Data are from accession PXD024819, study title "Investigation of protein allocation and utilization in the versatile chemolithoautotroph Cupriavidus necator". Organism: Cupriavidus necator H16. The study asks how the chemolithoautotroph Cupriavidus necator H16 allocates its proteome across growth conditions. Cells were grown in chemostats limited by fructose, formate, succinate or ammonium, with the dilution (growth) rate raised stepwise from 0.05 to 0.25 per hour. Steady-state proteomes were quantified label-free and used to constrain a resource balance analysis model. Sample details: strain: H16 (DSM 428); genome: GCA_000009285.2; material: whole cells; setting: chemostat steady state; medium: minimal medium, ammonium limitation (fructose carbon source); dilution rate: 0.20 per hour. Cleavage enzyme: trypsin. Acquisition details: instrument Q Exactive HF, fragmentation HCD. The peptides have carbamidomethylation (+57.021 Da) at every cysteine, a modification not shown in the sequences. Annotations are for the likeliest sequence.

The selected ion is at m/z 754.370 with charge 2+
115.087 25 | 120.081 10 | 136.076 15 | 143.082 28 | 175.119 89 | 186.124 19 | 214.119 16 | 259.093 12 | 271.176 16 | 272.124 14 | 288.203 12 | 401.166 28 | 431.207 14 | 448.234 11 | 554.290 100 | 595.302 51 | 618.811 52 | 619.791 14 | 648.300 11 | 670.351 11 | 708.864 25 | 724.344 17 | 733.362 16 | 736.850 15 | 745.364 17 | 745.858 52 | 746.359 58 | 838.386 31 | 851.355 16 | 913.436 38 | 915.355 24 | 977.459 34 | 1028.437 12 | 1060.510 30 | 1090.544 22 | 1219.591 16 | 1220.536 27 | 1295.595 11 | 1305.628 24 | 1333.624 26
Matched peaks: a(2) 115.087; imm F 120.081; b(2) 143.082; y(1) 175.119; internal EE 259.093; y(2)-NH3 271.176; b(3) 272.124; y(2) 288.203; b(4) 401.166; y(3)-NH3 431.207; y(3) 448.234; y(8)^2+ 554.290; y(4) 595.302; y(9)^2+ 618.811; b(6) 670.351; y(5) 724.344; prec-H2O^2+ 745.364; prec-NH3^2+ 745.858; prec-NH3^2+ M+1 746.359; y(6) 838.386; b(8) 913.436; y(7)-NH3 977.459; b(9) 1060.510; y(8)-NH3 1090.544; y(9)-NH3 1219.591; b(10) 1220.536; a(11) 1305.628; b(11) 1333.624
Top hit: AAEEIRNEFCIR
Certainty: 0.99
Lower-ranked matches: none in contention
Modifications: only the fixed ones; Elemental formula: C63H102N20O21S; Explained intensity: 82%; Backbone bonds with an ion: 9 of 11; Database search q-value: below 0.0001; From protein: Aspartate--tRNA(Asp/Asn) ligase (aspS, Q0KEG8); Protein positions: 62-73; Observed mass: 1506.725 Da; Residues the ladder does not order: I5-R6